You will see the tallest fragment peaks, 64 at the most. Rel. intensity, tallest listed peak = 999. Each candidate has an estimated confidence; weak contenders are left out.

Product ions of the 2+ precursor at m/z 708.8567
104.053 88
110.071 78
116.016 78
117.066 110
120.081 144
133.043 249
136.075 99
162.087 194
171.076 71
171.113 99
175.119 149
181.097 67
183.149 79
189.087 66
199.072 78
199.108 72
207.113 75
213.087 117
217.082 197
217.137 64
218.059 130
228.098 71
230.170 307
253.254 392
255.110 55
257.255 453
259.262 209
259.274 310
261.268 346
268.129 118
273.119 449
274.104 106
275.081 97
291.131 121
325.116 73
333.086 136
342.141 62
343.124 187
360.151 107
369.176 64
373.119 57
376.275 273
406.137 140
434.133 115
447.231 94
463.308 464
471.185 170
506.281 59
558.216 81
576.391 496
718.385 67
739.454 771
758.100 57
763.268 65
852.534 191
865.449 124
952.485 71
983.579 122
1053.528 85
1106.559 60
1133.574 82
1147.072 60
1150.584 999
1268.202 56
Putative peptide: TDGC[Carbamidomethyl]MIYLSK[TMT6plex] (prob. 0.99)
Mods: carbamidomethylation on C4 and a TMT 6/10/11-plex tag on K10 | Calculated mass: 1415.6992 Da | Share of listed intensity explained: 36% | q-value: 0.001 | From protein: Adenylyl cyclase-associated protein (MGAL_10B040903, A0A8B6D2D4) | Measured neutral mass: 1415.699 Da | Order taken from the database: T1-D2
What each peak is:
104.053 88 imm. M
110.071 78 ?
116.016 78 ?
117.066 110 ?
120.081 144 ?
133.043 249 imm. C(cam)
136.075 99 imm. Y
162.087 194 ?
171.076 71 ?
171.113 99 ?
175.119 149 ?
181.097 67 ?
183.149 79 ?
189.087 66 a2
199.072 78 b2-H2O
199.108 72 ?
207.113 75 ?
213.087 117 ?
217.082 197 b2
217.137 64 ?
218.059 130 ?
228.098 71 ?
230.170 307 cleaved tag
253.254 392 ?
255.110 55 ?
257.255 453 ?
259.262 209 ?
259.274 310 ?
261.268 346 ?
268.129 118 ?
273.119 449 ?
274.104 106 b3
275.081 97 ?
291.131 121 ?
325.116 73 ?
333.086 136 internal DGC[Carbamidomethyl]
342.141 62 ?
343.124 187 ?
360.151 107 ?
369.176 64 ?
373.119 57 ?
376.275 273 y1
406.137 140 a4
434.133 115 b4
447.231 94 ?
463.308 464 y2
471.185 170 ?
506.281 59 ?
558.216 81 ?
576.391 496 y3
718.385 67 ?
739.454 771 y4
758.100 57 ?
763.268 65 ?
852.534 191 y5
865.449 124 ?
952.485 71 ?
983.579 122 y6
1053.528 85 ?
1106.559 60 ?
1133.574 82 ?
1147.072 60 ?
1150.584 999 ?
1268.202 56 ?

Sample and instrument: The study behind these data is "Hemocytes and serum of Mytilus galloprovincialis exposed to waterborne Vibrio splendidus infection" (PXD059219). Sample origin: Mytilus galloprovincialis. The sample: run type: fraction series; material: hemocytes; tmt mix: 5 control and 5 Vibrio splendidus infected pools; fraction: high pH fraction 3. Digest: trypsin. MS used: LTQ Orbitrap Elite.